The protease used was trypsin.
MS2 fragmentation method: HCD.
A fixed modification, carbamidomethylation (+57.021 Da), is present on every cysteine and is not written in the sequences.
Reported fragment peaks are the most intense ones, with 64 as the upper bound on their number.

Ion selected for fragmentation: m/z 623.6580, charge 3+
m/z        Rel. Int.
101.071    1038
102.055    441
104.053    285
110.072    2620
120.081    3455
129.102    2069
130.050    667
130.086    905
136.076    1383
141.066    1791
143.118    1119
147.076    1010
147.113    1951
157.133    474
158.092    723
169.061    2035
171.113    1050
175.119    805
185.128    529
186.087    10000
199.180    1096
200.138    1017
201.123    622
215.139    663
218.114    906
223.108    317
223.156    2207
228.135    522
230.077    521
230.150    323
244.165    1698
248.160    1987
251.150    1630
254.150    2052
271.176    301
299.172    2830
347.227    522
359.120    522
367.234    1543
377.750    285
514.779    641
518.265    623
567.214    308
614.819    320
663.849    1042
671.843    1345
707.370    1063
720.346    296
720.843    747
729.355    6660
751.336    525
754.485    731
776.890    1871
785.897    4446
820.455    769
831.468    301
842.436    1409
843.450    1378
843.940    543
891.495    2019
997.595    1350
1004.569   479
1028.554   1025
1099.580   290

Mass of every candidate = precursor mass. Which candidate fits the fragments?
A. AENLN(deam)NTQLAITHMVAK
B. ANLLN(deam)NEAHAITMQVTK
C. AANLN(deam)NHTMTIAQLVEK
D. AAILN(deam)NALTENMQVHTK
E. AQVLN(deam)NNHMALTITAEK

ANLLN(deam)NEAHAITMQVTK, labeled B.

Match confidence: highly likely
Also possible: ANLLNN(deam)EAHAITMQVTK (less likely)
Fragment annotation (first sequence): 186.087 is b2 | 729.355 is y13^2+ | 785.897 is y14^2+ | 299.172 is b3 | 110.072 is H immonium | 129.102 is y1-H2O | 169.061 is b2-NH3 | 891.495 is y8 | 248.160 is y2 | 147.113 is y1 | 776.890 is y14-H2O^2+ | 842.436 is y15^2+ | 671.843 is y12^2+ | 707.370 is y6 | 101.071 is Q immonium | 1028.554 is y9 | 200.138 is int NL-CO | 130.086 is y1-NH3 | 820.455 is y7 | 720.843 is y13-NH3^2+ | 158.092 is a2 | 215.139 is int IT | 514.779 is y9^2+ | 201.123 is int VT | 185.128 is int AI | 359.120 is int N(deam)NE | 228.135 is int NL | 347.227 is y3 | 230.077 is int N(deam)N | 157.133 is int AI-CO | 102.055 is E immonium | 230.150 is y2-H2O | 614.819 is y11^2+ | 271.176 is a3 | 720.346 is y13-H2O^2+ | 1099.580 is y10 | 104.053 is M immonium